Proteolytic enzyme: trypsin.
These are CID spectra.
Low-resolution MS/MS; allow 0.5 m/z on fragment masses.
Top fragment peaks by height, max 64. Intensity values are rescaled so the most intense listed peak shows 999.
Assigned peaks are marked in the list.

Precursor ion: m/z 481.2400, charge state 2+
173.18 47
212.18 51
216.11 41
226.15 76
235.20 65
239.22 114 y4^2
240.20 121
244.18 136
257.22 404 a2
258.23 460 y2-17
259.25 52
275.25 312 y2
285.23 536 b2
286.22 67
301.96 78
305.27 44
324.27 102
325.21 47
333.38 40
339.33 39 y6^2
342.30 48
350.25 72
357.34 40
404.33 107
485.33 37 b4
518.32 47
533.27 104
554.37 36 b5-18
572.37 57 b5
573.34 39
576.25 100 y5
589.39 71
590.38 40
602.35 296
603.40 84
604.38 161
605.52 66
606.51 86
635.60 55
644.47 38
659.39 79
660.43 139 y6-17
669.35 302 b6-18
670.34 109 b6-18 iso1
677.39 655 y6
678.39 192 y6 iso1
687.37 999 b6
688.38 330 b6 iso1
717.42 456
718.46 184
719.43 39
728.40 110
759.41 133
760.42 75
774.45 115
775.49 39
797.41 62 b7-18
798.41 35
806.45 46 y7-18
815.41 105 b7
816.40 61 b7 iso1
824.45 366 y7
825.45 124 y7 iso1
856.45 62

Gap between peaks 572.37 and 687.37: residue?
The gap is 115.00, which matches aspartate (D), residue mass 115.03.

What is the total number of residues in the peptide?
Length: 8 residues.

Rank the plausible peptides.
{"HFTVSDQK": 0.99}